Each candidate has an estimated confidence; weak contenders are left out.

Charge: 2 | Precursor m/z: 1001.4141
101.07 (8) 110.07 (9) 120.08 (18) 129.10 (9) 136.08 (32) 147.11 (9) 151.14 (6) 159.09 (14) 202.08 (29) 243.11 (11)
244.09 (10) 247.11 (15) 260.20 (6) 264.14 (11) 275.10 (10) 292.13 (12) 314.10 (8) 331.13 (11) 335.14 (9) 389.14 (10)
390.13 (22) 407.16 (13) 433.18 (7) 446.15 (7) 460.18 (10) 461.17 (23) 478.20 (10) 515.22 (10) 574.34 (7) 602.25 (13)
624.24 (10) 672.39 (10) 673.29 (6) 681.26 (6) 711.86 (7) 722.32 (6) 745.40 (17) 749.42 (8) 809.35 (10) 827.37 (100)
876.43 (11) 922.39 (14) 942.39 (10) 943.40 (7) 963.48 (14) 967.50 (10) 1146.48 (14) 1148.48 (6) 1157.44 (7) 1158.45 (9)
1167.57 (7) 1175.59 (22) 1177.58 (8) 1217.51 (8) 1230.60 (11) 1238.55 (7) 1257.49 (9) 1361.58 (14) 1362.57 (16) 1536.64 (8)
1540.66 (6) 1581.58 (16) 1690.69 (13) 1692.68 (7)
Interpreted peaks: 243.11 (y2 +HS); 515.22 (y5 +GSQ); 602.25 (y6 +S); 673.29 (y7 +A); 827.37 (y9 +PG); 942.39 (y10 +D); 1146.48 (y12 +GF); 1217.51 (y13 +A); 1361.58 (y15 +GS); 292.13 (b2 +QY); 407.16 (b3 +D); 478.20 (b4 +A); 809.35 (y9-H2O); 1692.68 (y18-H2O); 275.10 (b2-NH3); 389.14 (b3-H2O); 390.13 (b3-NH3); 460.18 (b4-H2O); 461.17 (b4-NH3); 624.24 (b5-NH3); 681.26 (b6-NH3); 1157.44 (b11-H2O); 1158.45 (b11-NH3); 101.07 (a1); 264.14 (a2); 110.07 (imm H); 120.08 (imm F); 136.08 (imm Y); 1362.57 (y15 13C)
Plausible peptides:
  QYDAYGSAGFDPGASGSQHS (prob. 0.99)
Theoretical neutral mass: 2000.8137 Da
Mass error: -0.0 ppm
Intensity explained: 54%
Source protein: DnaJ homolog subfamily A member 3, mitochondrial (DNAJA3, Q96EY1)
Residues: 153-172
Stretches of unproven order: Q1-Y2, G6-S7, G9-F10, P12-G13, G16-Q18, H19-S20

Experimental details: Organism: Homo sapiens. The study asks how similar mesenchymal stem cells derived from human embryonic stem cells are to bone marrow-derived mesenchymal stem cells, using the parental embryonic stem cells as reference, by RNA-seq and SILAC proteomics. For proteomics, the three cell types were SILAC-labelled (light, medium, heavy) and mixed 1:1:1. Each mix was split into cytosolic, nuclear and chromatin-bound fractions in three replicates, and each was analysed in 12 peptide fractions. Conditions of this sample: material: cultured cells; method: SILAC triplex (light, medium, heavy), Q Exactive HCD DDA; mixed cell types: embryonic stem cells, embryonic stem cell-derived MSC, bone marrow-derived MSC; extract: chromatin-bound protein fraction; fraction: 1. Frag. method: HCD.